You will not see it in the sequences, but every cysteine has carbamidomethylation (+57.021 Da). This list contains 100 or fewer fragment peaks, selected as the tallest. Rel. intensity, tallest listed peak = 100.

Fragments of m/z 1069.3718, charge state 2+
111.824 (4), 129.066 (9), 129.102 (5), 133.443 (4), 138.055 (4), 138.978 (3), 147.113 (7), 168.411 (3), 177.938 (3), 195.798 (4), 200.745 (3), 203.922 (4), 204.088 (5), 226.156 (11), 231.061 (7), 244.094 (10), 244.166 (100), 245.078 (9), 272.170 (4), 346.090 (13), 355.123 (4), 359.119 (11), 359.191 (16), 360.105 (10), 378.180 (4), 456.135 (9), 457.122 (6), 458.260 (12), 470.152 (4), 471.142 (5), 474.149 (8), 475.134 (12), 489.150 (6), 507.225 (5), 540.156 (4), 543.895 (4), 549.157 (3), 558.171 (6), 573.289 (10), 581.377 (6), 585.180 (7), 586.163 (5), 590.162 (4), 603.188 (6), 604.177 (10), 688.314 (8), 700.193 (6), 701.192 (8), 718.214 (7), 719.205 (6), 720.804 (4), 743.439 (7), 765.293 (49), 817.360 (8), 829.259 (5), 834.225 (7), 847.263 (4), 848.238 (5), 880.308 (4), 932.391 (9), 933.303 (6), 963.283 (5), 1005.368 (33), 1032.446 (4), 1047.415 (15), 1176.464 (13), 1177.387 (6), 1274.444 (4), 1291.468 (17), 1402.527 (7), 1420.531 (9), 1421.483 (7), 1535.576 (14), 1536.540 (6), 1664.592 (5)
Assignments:
147.113  y1
244.166  y2
359.191  y3
458.260  y4
573.289  y5
688.314  y6
817.360  y7
932.391  y8
1047.415  y9
1176.464  y10
1291.468  y11
1420.531  y12
1535.576  y13
1664.592  y14
129.066  b2
244.094  b3
359.119  b4
474.149  b5
603.188  b6
718.214  b7
847.263  b8
129.102  y1-H2O
226.156  y2-H2O
1274.444  y11-NH3
1402.527  y12-H2O
456.135  b5-H2O
585.180  b6-H2O
700.193  b7-H2O
829.259  b8-H2O
231.061  internal-DD
245.078  internal-DE
346.090  internal-DDD
360.105  internal-DDE
475.134  internal-DDDE
489.150  internal-DEDE
Possible sequences: {"GADDDEDEDEDDEDDVDPK": "secure"}
Modifications: none | Cleavages seen: 17 of 18 | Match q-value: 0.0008 | Protein: Prothymosin alpha-B (ptmab, A5PLC8) | Location: 83-101 | Precursor neutral mass: 2136.729 Da

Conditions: The sample derives from Danio rerio. The sample: material: gut; genotype: wild type. The digestion used trypsin. The measurements used Orbitrap Exploris 480 as the mass spectrometer and HCD for fragmentation.